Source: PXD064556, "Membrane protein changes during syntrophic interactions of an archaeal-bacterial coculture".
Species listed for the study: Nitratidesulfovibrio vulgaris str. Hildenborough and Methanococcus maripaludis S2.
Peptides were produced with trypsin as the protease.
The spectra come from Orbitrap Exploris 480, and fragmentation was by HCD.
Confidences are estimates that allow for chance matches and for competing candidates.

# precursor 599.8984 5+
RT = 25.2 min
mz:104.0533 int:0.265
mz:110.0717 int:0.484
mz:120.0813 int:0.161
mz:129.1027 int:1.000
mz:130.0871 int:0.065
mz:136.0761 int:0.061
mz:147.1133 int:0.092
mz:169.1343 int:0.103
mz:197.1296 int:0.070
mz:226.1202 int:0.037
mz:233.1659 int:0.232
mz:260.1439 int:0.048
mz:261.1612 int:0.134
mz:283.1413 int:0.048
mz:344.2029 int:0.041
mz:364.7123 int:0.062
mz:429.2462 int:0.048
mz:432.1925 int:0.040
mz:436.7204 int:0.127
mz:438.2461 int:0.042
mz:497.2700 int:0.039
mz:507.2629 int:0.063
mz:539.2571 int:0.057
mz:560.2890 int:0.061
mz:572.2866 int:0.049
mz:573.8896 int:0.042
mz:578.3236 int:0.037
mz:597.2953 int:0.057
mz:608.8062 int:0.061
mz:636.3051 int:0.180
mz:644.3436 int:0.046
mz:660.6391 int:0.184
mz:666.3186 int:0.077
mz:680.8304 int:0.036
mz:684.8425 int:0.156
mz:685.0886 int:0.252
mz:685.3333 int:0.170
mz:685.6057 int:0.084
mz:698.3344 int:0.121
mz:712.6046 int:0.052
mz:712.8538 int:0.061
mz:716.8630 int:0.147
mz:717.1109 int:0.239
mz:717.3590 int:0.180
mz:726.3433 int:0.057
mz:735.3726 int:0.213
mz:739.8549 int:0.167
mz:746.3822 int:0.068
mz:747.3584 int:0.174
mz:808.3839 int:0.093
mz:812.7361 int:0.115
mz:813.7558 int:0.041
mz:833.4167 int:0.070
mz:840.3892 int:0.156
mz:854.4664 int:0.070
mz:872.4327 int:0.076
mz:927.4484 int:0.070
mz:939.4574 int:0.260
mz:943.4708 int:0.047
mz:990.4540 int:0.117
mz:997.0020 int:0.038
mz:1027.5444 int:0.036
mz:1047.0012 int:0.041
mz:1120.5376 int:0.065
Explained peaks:
147.11	y1
507.26	y5
636.31	y6
735.37	y7
872.43	y8
436.72	y8²⁺
943.47	y9
608.81	y12²⁺
666.32	y13²⁺
739.85	y14²⁺
808.38	y15²⁺
539.26	y15³⁺
990.45	y18²⁺
660.64	y18³⁺
1047.00	y19²⁺
698.33	y19³⁺
1120.54	y20²⁺
747.36	y20³⁺
812.74	y22³⁺
260.14	b2
432.19	b4
560.29	b5
129.10	y1-H2O
130.09	y1-NH3
717.36	y7-H2O
169.13	int. PV-CO
197.13	int. PV
233.17	int. FI-CO
261.16	int. FI
429.25	int. KGDK
104.05	immonium M
110.07	immonium H
120.08	immonium F
136.08	immonium Y
Candidate sequences:
1. MKGDKPVFISNYHFDTTAAHVEMTGAK - secure, 99%
Modified residues: none | Elemental formula: C133H203N35O40S2 | Error: +6.3 ppm | Bonds covered: 16 of 26 | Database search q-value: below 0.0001 | Source protein: Tryptophanase (tnaA, Q729Z3) | Protein positions: 114-140 | Taxon: Nitratidesulfovibrio vulgaris | Neutral mass: 2994.456 Da | Order taken from the database: M1-K2, G3-D4, P6-V7, S10-Y12, T16-A18, M23-A26